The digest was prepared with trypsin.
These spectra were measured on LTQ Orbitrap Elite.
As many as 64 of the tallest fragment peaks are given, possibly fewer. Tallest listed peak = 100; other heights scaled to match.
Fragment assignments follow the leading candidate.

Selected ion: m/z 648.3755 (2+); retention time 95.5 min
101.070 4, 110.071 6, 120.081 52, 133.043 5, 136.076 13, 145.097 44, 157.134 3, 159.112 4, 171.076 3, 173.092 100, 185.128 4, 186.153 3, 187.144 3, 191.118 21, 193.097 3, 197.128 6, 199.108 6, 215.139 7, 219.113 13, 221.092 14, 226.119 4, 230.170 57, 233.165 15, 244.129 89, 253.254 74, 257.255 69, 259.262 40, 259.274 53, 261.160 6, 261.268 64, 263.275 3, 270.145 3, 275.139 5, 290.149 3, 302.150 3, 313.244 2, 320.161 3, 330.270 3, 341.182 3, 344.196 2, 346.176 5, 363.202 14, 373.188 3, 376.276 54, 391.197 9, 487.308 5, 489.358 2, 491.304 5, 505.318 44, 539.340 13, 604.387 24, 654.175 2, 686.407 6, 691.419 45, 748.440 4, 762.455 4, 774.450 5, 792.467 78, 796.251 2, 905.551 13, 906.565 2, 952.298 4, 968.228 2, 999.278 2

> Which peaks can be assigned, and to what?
[(120.081, "immonium F"), (145.097, "a_2"), (173.092, "b_2"), (187.144, "int(IT-CO)"), (191.118, "int(AF-CO)"), (197.128, "int(IT-H2O)"), (215.139, "int(IT)"), (219.113, "int(AF)"), (226.119, "b_3-H2O"), (230.170, "whole tag"), (233.165, "int(FI-CO)"), (244.129, "b_3"), (261.160, "int(FI)"), (290.149, "int(AAF)"), (363.202, "a_4"), (373.188, "b_4-H2O"), (376.276, "y_1"), (391.197, "b_4"), (487.308, "y_2-H2O"), (505.318, "y_2"), (604.387, "y_3"), (691.419, "y_4"), (774.450, "y_5-H2O"), (792.467, "y_5"), (905.551, "y_6")]

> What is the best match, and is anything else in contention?
TAAFITSVEK[TMT6plex]
Probability correct: 99%

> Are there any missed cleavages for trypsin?
Missed cleavages: none.